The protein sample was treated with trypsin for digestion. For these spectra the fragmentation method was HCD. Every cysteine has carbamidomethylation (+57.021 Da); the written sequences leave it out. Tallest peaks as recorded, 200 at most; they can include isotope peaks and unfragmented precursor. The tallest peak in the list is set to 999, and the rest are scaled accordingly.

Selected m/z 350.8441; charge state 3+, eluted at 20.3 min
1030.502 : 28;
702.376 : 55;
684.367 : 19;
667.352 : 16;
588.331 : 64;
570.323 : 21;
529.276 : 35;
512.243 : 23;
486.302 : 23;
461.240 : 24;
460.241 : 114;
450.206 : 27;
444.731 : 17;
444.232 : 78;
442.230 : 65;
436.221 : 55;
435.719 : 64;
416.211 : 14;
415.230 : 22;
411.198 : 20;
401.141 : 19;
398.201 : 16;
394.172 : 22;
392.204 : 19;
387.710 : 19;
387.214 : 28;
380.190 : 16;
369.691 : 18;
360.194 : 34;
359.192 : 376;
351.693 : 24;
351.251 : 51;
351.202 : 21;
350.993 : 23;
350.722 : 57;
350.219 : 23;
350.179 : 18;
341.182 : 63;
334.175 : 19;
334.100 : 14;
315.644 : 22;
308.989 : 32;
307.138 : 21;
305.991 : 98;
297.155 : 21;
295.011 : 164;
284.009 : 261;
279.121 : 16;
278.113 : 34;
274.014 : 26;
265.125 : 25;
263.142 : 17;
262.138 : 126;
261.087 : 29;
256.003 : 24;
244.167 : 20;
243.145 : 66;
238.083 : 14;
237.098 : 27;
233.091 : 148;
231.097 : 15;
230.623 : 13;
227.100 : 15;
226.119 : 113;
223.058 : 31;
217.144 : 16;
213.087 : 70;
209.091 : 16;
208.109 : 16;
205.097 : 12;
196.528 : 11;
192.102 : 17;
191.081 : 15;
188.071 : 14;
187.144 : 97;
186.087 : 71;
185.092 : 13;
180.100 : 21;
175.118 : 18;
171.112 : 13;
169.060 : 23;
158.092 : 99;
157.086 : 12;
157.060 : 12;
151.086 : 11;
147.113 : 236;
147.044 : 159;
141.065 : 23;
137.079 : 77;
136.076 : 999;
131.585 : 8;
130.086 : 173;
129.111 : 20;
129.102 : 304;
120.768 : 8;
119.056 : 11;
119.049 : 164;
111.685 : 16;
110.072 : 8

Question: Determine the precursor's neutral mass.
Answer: 1049.510 Da, calculated as (m/z − 1.00728) × 3.

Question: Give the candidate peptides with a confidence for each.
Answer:
* YNANKTPDK (prob. 99%)

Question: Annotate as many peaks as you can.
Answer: 136.076 Y immonium; 359.192 y3; 129.102 y1-H2O; 147.113 y1; 130.086 y1-NH3; 262.138 y2; 460.241 y4; 158.092 NA-CO internal; 444.232 y8 2+; 137.079 Y immonium 13C; 186.087 NA internal; 213.087 PD internal; 243.145 NK internal; 442.230 y4-H2O; 588.331 y5; 435.719 y8-NH3 2+; 341.182 y3-H2O; 702.376 y6; 436.221 y8-NH3 2+ 13C; 360.194 y3 13C; 278.113 b2; 261.087 b2-NH3; 387.214 y7 2+; 461.240 y4 13C; 415.230 ANKT internal; 570.323 y5-H2O; 180.100 y3 2+; 684.367 y6-H2O; 444.731 y8 2+ 13C; 263.142 y2 13C; 230.623 y4 2+; 185.092 PD-CO internal